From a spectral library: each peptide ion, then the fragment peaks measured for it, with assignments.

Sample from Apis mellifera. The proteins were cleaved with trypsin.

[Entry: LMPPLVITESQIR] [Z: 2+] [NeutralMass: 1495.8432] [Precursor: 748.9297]
{70.067, 9} = imm(P)
{86.098, 4} = imm(L/I)
{126.057, 2}
{167.117, 1} = int PP-CO
{169.134, 6}
{175.119, 2} = y1
{183.155, 4}
{195.116, 2} = int PP
{211.146, 6} = int PL
{217.137, 5} = a2
{245.133, 2} = b2
{308.198, 5} = int PPL
{310.213, 3} = int PLV
{379.277, 2}
{407.266, 6} = int PPLV
{503.296, 3} = y4
{520.351, 3} = int PPLVI
{578.341, 6} = y10^2
{626.867, 100} = y11^2
{627.361, 28} = y11^2 iso1
{627.847, 2}
{632.336, 2} = y5
{733.384, 8} = y6
{846.470, 11} = y7
{945.539, 7} = y8
{1058.615, 3} = y9
{1155.678, 8} = y10
{1252.726, 5} = y11
Estimated confidence: 99%

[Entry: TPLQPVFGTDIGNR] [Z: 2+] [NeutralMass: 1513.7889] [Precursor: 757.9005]
{70.065, 8} = imm(P)
{72.082, 3} = imm(V)
{86.098, 36} = imm(L/I)
{87.105, 1}
{96.079, 1}
{101.067, 4}
{120.080, 1} = imm(F)
{129.110, 1} = imm(R)
{131.115, 2}
{147.074, 1}
{155.081, 2}
{167.079, 1}
{169.130, 6} = int PV-CO
{171.113, 12} = a2
{175.120, 5} = y1
{183.149, 8} = int PL-CO
{197.133, 2} = int PV
{199.106, 16} = b2
{208.104, 2}
{209.094, 2}
{211.145, 8} = int PL
{212.096, 1}
{213.060, 1}
{214.158, 2} = int LQ-CO
{225.113, 3}
{228.170, 5}
{236.121, 2}
{238.150, 1}
{242.150, 8} = int LQ
{243.146, 2}
{250.160, 3}
{256.092, 1}
{270.176, 2}
{276.160, 2}
{294.179, 15} = b3-H2O
{310.144, 4}
{311.215, 2}
{312.192, 21} = b3
{321.194, 2}
{327.175, 3}
{329.217, 10}
{330.212, 1}
{331.142, 1}
{339.201, 24} = int PLQ
{340.140, 2}
{344.202, 2} = int PVF
{346.180, 5} = y3
{357.682, 1} = y7-H2O^2
{395.234, 4}
{412.257, 6} = a4
{422.230, 6} = b4-H2O
{423.241, 3} = b4-H2O iso1
{440.251, 21} = b4
{442.244, 3} = y4-NH3
{447.146, 1}
{459.268, 29} = y4
{480.753, 1} = y9-H2O^2
{497.236, 1}
{520.235, 2}
{520.731, 2}
{529.279, 2} = y10-H2O^2
{535.261, 2}
{538.285, 8} = y10^2
{574.301, 4} = y5
{584.279, 1}
{591.796, 1}
{593.306, 9} = y11-H2O^2
{593.766, 2}
{594.276, 2}
{597.351, 1}
{608.340, 1}
{617.297, 2} = int PVFGTD
{636.379, 2} = b6
{662.328, 1}
{675.333, 2} = y6
{682.391, 2} = int PLQPVF
{698.872, 5} = y13-NH3^2
{707.364, 4} = y13^2
{707.916, 2}
{715.330, 1} = y7-NH3
{718.373, 2}
{727.343, 2}
{732.361, 10} = y7
{738.416, 2}
{748.909, 1} = precursor-H2O^2
{749.396, 5} = precursor-NH3^2
{804.404, 1}
{879.428, 18} = y8
{880.457, 3}
{978.497, 6} = y9
{1056.559, 2} = b10
{1057.526, 2} = y10-H2O
{1058.563, 3} = y10-NH3
{1075.552, 100} = y10
{1077.545, 2}
{1186.579, 6} = y11-NH3
{1187.604, 3}
{1203.603, 8} = y11
{1231.600, 1}
{1316.699, 3} = y12
Estimated confidence: 99%

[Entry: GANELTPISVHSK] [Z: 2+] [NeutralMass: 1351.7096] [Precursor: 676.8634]
{70.065, 5} = imm(P)
{84.067, 4}
{86.097, 14} = imm(L/I)
{87.056, 33} = imm(N)
{101.072, 9} = a2
{102.060, 5}
{110.070, 12} = imm(H)
{115.052, 4}
{129.067, 18} = b2
{130.087, 3} = y1-NH3
{171.115, 3}
{183.150, 6} = int PI-CO
{186.085, 7} = int AN
{197.122, 5}
{211.143, 5} = int PI
{213.089, 3}
{215.138, 7} = int LT
{216.101, 11} = int NE-CO
{225.099, 13} = b3-H2O
{226.083, 22} = b3-NH3
{234.144, 13} = y2
{237.131, 6} = int VH
{243.110, 24} = b3
{244.095, 48} = int NE
{245.110, 5}
{254.145, 3}
{270.114, 5}
{280.164, 7} = int PIS-H2O
{284.089, 3}
{295.129, 5}
{298.172, 8} = int PIS
{306.161, 3} = int SVH-H2O
{309.117, 3}
{311.173, 4}
{312.178, 4}
{315.135, 4} = int ANE
{324.171, 6} = int SVH
{326.170, 5}
{327.129, 10}
{335.184, 3}
{337.121, 3}
{339.173, 8}
{340.151, 5}
{344.158, 12} = a4
{353.193, 18} = y3-H2O
{354.153, 5}
{355.133, 16} = b4-NH3
{357.176, 15} = int NEL
{371.202, 50} = y3
{372.156, 22} = b4
{373.154, 3} = b4 iso1
{379.234, 4}
{383.192, 5}
{384.221, 3} = y7^2
{397.214, 4}
{399.228, 3} = int TPIS
{411.195, 4} = int SVHS
{422.203, 5}
{423.197, 6}
{428.184, 4}
{439.230, 3}
{440.214, 15}
{441.210, 5}
{450.196, 3}
{455.188, 3}
{457.241, 9} = a5
{458.236, 3}
{468.212, 5} = b5-NH3
{470.273, 10} = y4
{473.197, 3}
{480.277, 5}
{485.234, 8} = b5
{506.312, 5}
{523.247, 5}
{534.303, 12} = int PISVH
{539.294, 3} = y5-H2O
{540.283, 3} = y5-NH3
{541.264, 10}
{551.241, 8}
{552.256, 4}
{557.302, 28} = y5
{568.268, 4} = b6-H2O
{569.258, 8} = b6-NH3
{586.293, 6} = b6
{603.319, 5}
{617.342, 5}
{621.329, 6} = int PISVHS
{635.351, 4}
{639.348, 3} = y12-H2O^2
{652.371, 3} = y6-H2O
{668.852, 3}
{670.392, 6} = y6
{749.425, 8} = y7-H2O
{767.440, 100} = y7
{824.462, 7}
{850.482, 10} = y8-H2O
{868.489, 48} = y8
{963.561, 3} = y9-H2O
{981.566, 21} = y9
{1110.613, 5} = y10
Estimated confidence: 99%

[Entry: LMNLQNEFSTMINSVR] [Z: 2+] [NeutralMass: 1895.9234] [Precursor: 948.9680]
{70.068, 10}
{86.094, 39} = imm(L/I)
{120.079, 30} = imm(F)
{141.106, 15}
{169.063, 9}
{170.060, 26}
{175.120, 13} = y1
{197.119, 17}
{212.103, 32}
{217.135, 39} = a2
{217.802, 3}
{228.131, 72}
{242.150, 6}
{244.162, 16}
{246.083, 55}
{249.124, 9}
{264.097, 10}
{274.084, 12}
{280.137, 11}
{297.126, 18}
{322.143, 6}
{339.226, 7}
{343.215, 12} = y3-H2O
{355.217, 10}
{356.192, 20} = int NLQ
{359.174, 100} = b3
{360.164, 34}
{362.142, 5}
{369.165, 13}
{394.217, 18}
{397.174, 8}
{410.241, 13}
{437.207, 7}
{444.257, 12}
{451.240, 7}
{464.109, 6}
{469.294, 7}
{470.251, 7}
{474.185, 20}
{481.205, 4}
{485.186, 15}
{498.781, 29}
{499.223, 7}
{518.264, 11}
{526.242, 7}
{538.266, 4}
{582.222, 20}
{586.267, 8}
{588.333, 27} = y5
{601.338, 4}
{612.014, 14}
{617.263, 34}
{645.322, 9}
{667.342, 8}
{670.387, 15}
{676.319, 9}
{677.300, 12}
{705.932, 49}
{719.396, 28} = y6
{721.427, 7}
{726.964, 12}
{745.323, 9}
{819.707, 15}
{820.327, 17}
{853.460, 6}
{859.414, 9}
{871.458, 9}
{889.666, 5}
{890.416, 6} = y8-NH3
{890.892, 9}
{907.466, 60} = y8
{920.407, 14}
{974.047, 13}
{976.512, 8}
{1002.973, 12}
{1004.452, 16}
{1021.561, 22}
{1054.531, 26} = y9
{1135.486, 7}
{1147.541, 7}
{1183.552, 22} = y10
{1187.094, 5}
{1207.701, 12}
{1287.756, 4}
{1297.582, 31} = y11
{1298.647, 7}
{1309.638, 8} = b11
{1425.687, 9} = y12
{1426.649, 17}
{1581.737, 5}
{1618.693, 18}
{1766.829, 5} = y15-NH3
Estimated confidence: 98%

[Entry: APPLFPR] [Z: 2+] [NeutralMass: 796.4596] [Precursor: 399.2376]
{70.067, 100} = imm(P)
{72.056, 1}
{74.061, 2}
{77.042, 1}
{86.097, 4} = imm(L/I)
{96.082, 1}
{98.060, 4}
{112.084, 2}
{114.105, 1}
{115.091, 5}
{120.082, 4} = imm(F)
{126.055, 2}
{130.075, 1}
{140.081, 2}
{141.104, 21} = a2
{142.104, 2}
{158.092, 3} = y1-NH3
{169.100, 7} = b2
{175.120, 7} = y1
{183.150, 23} = int PL-CO
{185.094, 2}
{211.144, 12} = int PL
{212.138, 6}
{228.135, 1}
{230.154, 2}
{243.146, 2}
{254.162, 2} = y2-H2O
{255.145, 19} = y2-NH3
{272.172, 9} = y2
{305.164, 2}
{315.193, 10} = y5^2
{358.214, 2} = int PLF
{363.714, 10} = y6^2
{402.215, 6} = y3-NH3
{419.242, 8} = y3
{420.254, 1}
{455.263, 2} = int PPLF
{515.284, 1}
{532.325, 8} = y4
{629.375, 56} = y5
{726.436, 2} = y6
Estimated confidence: 99%

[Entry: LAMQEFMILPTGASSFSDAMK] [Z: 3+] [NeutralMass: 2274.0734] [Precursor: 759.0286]
{70.065, 57} = imm(P)
{84.080, 4} = imm(K-NH3)
{86.097, 100} = imm(L/I)
{87.116, 5}
{104.052, 39} = imm(M)
{120.080, 6} = imm(F)
{126.092, 4}
{129.101, 5} = y1-H2O
{130.087, 5} = y1-NH3
{131.088, 5}
{143.115, 6}
{147.111, 11} = y1
{153.101, 4}
{157.135, 3} = a2
{171.111, 10} = int PT-CO
{181.090, 4}
{183.137, 3}
{185.127, 8} = b2
{199.108, 14} = int PT
{207.115, 5}
{211.152, 7}
{212.112, 3}
{217.134, 5}
{230.108, 7} = int TGA
{238.120, 10} = int PTG-H2O
{240.088, 4}
{249.120, 4} = int EF-CO
{256.126, 11} = int PTG
{258.108, 23} = int QE
{260.110, 9} = int MQ
{274.102, 4} = int SDA
{277.121, 6} = int EF
{278.155, 6} = y2
{299.160, 3}
{327.163, 9} = int PTGA
{349.184, 4} = y3
{350.146, 4}
{351.197, 7}
{359.180, 5}
{368.158, 6}
{374.237, 3}
{378.136, 4}
{388.155, 6}
{390.149, 6}
{392.194, 4} = int FMI
{396.164, 6}
{405.180, 6} = int QEF
{408.147, 4}
{427.203, 3} = b4-NH3
{432.183, 3}
{464.224, 8} = y4
{501.185, 4}
{508.248, 5}
{518.239, 5}
{519.188, 9}
{536.222, 6} = int MQEF
{551.248, 9} = y5
{557.258, 3}
{563.267, 4}
{574.259, 5}
{576.307, 5}
{590.235, 4}
{592.281, 7}
{599.766, 14} = y12^2
{607.253, 10}
{612.286, 4}
{632.282, 5}
{641.315, 4}
{648.313, 3}
{698.299, 11} = y6
{703.332, 5} = b6-NH3
{705.295, 7}
{720.339, 7} = b6
{723.290, 4}
{735.296, 3}
{739.345, 4}
{753.286, 4}
{762.385, 5}
{763.317, 3}
{764.284, 5}
{775.388, 6}
{780.332, 4}
{785.349, 7} = y7
{788.333, 4}
{833.360, 4} = b7-H2O
{850.349, 8}
{851.371, 13} = b7
{854.364, 5} = y8-H2O
{872.377, 19} = y8
{873.391, 6} = y8 iso1
{943.424, 5} = y9
{964.445, 5} = b8
{1000.440, 21} = y10
{1001.427, 4} = y10 iso1
{1083.470, 4} = y11-H2O
{1101.498, 12} = y11
{1111.464, 5}
{1180.532, 8} = y12-H2O
{1181.520, 6} = y12-NH3
{1198.541, 13} = y12
Estimated confidence: 99%